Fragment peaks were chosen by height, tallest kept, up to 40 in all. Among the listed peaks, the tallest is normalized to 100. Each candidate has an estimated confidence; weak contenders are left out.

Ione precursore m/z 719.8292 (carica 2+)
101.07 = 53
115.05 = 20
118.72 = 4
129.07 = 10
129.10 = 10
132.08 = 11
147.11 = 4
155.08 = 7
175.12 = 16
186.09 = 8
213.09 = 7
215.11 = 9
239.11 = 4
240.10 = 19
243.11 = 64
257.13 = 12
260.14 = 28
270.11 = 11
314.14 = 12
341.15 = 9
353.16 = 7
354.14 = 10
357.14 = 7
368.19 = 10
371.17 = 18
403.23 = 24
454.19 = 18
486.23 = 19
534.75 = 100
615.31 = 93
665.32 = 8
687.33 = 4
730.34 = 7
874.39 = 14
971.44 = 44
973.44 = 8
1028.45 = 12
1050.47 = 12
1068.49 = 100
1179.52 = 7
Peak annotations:
101.07	imm(Q)
115.05	b2
155.08	internal PG
175.12	y1
186.09	internal GQ
213.09	internal DP
215.11	a3
243.11	b3
257.13	internal QQ
314.14	internal GQQ
353.16	b4-18
354.14	b4-17
357.14	internal PGSD
371.17	b4
403.23	y3
454.19	internal PPGSD
486.23	y9^2+
534.75	y10^2+
615.31	y5
730.34	y6
874.39	y8
971.44	y9
1068.49	y10
Candidate: GGQQPPGSDPDVER
Estimated confidence: firm, 99%
Modifications: none; Elemental formula: C58H91N19O24; Calculated mass: 1437.6484 Da; Mass error: -3.2 ppm; Bonds covered: 9 of 13; From protein: Uncharacterized protein (D9Q98_002064, A0A9D4Z0W6); Protein's organism: Chlorella vulgaris; Observed mass: 1437.644 Da; Order taken from the database: G7-S8, P10-D11, V12-E13

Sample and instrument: Origin (species): Chlorella vulgaris. Sample details: material: whole cells; treatment: spark discharge; extract: pellet; time: directly processed. Digestion: trypsin. The spectra come from Q Exactive, and fragmentation was by HCD.